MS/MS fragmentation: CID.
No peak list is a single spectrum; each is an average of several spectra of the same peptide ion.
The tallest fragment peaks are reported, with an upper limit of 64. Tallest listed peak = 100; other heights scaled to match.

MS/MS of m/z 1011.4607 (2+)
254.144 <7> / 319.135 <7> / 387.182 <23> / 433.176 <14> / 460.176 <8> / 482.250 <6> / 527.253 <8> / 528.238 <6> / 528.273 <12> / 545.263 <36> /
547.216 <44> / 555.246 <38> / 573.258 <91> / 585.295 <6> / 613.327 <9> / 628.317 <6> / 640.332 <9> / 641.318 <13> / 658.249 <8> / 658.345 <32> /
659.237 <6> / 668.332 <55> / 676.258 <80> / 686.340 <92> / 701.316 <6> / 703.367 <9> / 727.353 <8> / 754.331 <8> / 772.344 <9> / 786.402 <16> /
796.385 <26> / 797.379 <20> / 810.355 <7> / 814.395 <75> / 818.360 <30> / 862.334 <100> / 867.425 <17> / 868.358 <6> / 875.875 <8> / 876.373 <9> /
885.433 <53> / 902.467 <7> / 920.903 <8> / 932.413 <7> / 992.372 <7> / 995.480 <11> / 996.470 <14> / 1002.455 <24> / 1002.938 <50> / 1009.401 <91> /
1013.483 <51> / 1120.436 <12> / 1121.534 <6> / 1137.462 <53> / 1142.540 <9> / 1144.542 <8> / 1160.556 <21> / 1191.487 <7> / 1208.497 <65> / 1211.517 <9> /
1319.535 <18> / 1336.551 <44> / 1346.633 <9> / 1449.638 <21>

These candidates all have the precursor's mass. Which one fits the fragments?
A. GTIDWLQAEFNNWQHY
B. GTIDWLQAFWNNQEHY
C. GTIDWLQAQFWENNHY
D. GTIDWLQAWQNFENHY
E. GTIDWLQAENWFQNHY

(C)

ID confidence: 0.99
Assignments:
b(3)-H2O 254.14
y(2) 319.14
b(4) 387.18
y(3) 433.18
int IDWL 528.27
a(5) 545.26
y(4) 547.22
b(5)-H2O 555.25
b(5) 573.26
y(5)-H2O 658.25
a(6) 658.35
y(5)-NH3 659.24
b(6)-H2O 668.33
y(5) 676.26
b(6) 686.34
a(7) 786.40
b(7)-H2O 796.39
b(7)-NH3 797.38
b(7) 814.40
y(12)++ 818.36
y(6) 862.33
b(8)-H2O 867.43
y(13)++ 875.88
y(13)++ 13C 876.37
b(8) 885.43
b(15)++ 920.90
y(14)++ 932.41
y(7)-NH3 992.37
b(9)-H2O 995.48
b(9)-NH3 996.47
parent-NH3++ 1002.94
y(7) 1009.40
b(9) 1013.48
y(8)-NH3 1120.44
y(8) 1137.46
b(10)-H2O 1142.54
b(10) 1160.56
y(9) 1208.50
y(10)-NH3 1319.54
y(10) 1336.55
b(11) 1346.63
y(11) 1449.64